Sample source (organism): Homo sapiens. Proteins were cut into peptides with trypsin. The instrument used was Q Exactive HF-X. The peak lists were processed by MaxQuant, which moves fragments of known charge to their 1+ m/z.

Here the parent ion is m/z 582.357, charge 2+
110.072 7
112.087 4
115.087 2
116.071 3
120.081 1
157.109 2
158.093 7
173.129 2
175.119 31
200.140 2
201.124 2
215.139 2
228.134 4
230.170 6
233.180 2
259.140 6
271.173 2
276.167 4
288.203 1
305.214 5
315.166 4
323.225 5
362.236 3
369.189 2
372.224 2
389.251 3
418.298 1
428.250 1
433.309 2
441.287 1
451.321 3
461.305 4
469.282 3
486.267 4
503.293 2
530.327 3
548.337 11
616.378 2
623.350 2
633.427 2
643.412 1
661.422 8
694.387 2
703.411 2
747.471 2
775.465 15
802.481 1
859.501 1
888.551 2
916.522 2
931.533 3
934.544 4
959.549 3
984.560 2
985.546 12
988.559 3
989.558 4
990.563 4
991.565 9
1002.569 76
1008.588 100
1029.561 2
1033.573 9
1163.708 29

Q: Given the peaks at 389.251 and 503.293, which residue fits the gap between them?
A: The match is asparagine (N): gap 114.042, residue mass 114.043.

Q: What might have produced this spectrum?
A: (+304.21)-GVSLNLTR (firm)

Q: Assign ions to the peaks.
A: [(175.119, "y1"), (276.167, "y2"), (389.251, "y3"), (503.293, "y4"), (616.378, "y5"), (703.411, "y6"), (802.481, "y7"), (362.236, "b1"), (461.305, "b2"), (548.337, "b3"), (661.422, "b4"), (775.465, "b5"), (888.551, "b6"), (157.109, "y1-H2O"), (158.093, "y1-NH3"), (259.140, "y2-NH3"), (372.224, "y3-NH3"), (486.267, "y4-NH3"), (530.327, "b3-H2O"), (643.412, "b4-H2O"), (433.309, "a2"), (633.427, "a4"), (747.471, "a5"), (1163.708, "precursor"), (315.166, "int SLN"), (428.250, "int SLNL"), (112.087, "Imm-R-NH3"), (305.214, "tag ion")]

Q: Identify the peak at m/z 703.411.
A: The m/z 703.411 peak is y6, meaning the last 6 residues (SLNLTR), charge 1+.

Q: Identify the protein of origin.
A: Dual specificity tyrosine-phosphorylation-regulated kinase 1A (DYRK1A, Q13627), residues 256 to 263; it is shared, with other genes numbering 1.

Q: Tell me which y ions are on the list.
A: y1, y2, y3, y4, y5, y6 and y7.

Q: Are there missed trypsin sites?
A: It has none.